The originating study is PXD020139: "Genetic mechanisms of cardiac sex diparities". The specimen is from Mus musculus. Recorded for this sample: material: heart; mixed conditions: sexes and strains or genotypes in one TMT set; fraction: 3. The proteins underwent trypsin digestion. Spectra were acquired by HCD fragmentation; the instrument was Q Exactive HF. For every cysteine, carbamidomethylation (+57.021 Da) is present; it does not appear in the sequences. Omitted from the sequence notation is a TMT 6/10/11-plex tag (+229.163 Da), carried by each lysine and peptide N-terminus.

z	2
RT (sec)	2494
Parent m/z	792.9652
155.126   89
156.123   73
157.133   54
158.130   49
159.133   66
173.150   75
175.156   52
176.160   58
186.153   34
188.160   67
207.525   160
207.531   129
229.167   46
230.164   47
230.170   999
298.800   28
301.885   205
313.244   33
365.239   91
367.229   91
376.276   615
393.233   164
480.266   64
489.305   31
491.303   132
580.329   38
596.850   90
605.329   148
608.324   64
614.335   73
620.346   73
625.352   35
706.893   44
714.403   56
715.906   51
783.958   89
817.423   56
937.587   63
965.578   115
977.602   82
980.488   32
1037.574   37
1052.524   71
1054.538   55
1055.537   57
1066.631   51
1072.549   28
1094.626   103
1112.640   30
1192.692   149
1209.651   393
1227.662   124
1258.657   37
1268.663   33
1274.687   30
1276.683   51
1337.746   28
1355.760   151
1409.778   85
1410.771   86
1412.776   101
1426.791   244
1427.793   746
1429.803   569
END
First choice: YSQKEDK
Estimated probability: 0.99
Calculated monoisotopic mass: 1583.9128 Da | Error: +1.9 ppm | Observed mass: 1583.916 Da | Order not fixed by the main ion series: none
Identified fragments: 230.170 = intact tag, 365.239 = a(1), 376.276 = y(1), 393.233 = b(1), 480.266 = b(2), 489.305 = y(4)++, 491.303 = y(2), 580.329 = a(3), 596.850 = y(6)++, 605.329 = b(6)++, 608.324 = b(3), 620.346 = y(3), 783.958 = parent-H2O++, 937.587 = a(4), 965.578 = b(4), 977.602 = y(4), 1066.631 = a(5), 1094.626 = b(5), 1192.692 = y(6), 1209.651 = b(6)